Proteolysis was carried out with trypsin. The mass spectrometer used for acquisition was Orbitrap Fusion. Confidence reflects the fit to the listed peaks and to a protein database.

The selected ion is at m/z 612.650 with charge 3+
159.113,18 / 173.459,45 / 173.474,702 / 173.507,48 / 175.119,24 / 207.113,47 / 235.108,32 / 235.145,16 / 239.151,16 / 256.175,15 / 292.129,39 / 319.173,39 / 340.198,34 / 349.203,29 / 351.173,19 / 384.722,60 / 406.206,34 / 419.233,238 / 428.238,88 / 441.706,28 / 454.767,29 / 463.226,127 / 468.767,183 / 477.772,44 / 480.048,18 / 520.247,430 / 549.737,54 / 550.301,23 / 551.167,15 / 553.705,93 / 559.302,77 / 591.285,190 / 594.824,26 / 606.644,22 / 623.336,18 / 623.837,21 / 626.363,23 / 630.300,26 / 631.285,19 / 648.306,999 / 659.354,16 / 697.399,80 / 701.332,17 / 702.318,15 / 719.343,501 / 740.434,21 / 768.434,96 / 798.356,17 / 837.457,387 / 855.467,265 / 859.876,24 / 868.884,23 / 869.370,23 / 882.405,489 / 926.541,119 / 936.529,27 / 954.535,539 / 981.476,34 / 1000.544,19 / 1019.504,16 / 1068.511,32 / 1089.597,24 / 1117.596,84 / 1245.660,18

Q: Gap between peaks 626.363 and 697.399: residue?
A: Observed difference: 71.036. Matching residue: alanine (A). Residue mass: 71.037.

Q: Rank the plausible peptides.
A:
* VRPVSSAASVYAGAGGSGSR [0.99]

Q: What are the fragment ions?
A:
648.306,y(8)
954.535,b(10)
719.343,y(9)
882.405,y(10)
520.247,y(6)
837.457,b(9)-18
855.467,b(9)
419.233,b(9)-18^2
591.285,y(7)
468.767,b(10)-18^2
463.226,y(5)
926.541,a(10)
768.434,b(8)
428.238,b(9)^2
1117.596,b(11)
697.399,b(7)
559.302,b(11)^2
384.722,b(8)^2
207.113,internal YA-28
477.772,b(10)^2
319.173,y(3)
292.129,internal YAG
406.206,y(4)
340.198,b(7)-18^2
981.476,y(11)
1068.511,y(12)
235.108,internal YA
349.203,b(7)^2
441.706,y(10)^2
936.529,b(10)-18
594.824,b(12)^2
630.300,y(8)-18
175.119,y(1)
626.363,b(6)
550.301,b(11)-18^2
606.644,precursor-18^3
623.837,b(13)^2 iso1
631.285,y(8)-17
351.173,y(9)-18^2
1245.660,b(13)
623.336,b(13)^2
701.332,y(9)-18
239.151,b(2)-17
256.175,b(2)
702.318,y(9)-17

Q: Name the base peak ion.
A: m/z 648.306 is due to y(8), that is, the last 8 residues (GAGGSGSR), charge 1+.

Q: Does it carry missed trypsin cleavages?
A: Zero.

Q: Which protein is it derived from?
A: Keratin 18 (KRT18, A0A5G2RBD3), residues 22 to 41.

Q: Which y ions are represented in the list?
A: y1, y3, y4, y5, y6, y7, y8, y9, y10, y11 and y12.